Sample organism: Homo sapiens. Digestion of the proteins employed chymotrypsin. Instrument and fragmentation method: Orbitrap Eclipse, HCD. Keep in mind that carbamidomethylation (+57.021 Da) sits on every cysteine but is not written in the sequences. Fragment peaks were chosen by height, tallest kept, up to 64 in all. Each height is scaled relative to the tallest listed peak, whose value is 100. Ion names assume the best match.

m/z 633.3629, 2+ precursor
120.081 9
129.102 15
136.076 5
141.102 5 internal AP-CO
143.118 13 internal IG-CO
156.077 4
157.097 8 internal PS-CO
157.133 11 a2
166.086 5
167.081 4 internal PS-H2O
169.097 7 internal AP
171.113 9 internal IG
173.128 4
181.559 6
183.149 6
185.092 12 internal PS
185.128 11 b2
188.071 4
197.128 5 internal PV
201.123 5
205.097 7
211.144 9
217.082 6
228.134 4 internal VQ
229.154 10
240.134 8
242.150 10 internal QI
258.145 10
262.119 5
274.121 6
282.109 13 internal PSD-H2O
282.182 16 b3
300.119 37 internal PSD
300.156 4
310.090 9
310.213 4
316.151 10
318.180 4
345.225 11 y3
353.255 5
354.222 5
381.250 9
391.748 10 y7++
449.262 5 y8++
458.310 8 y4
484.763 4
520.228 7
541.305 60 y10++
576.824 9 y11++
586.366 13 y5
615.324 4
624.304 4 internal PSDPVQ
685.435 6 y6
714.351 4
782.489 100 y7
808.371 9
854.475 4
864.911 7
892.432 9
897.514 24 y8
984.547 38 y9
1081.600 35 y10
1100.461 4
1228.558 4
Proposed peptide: IAPSDPVQIGRL
Chance of being right: 99%
Cleavages seen: 9 of 11
Precursor neutral mass: 1264.711 Da
Cleavage: one end was not made by the enzyme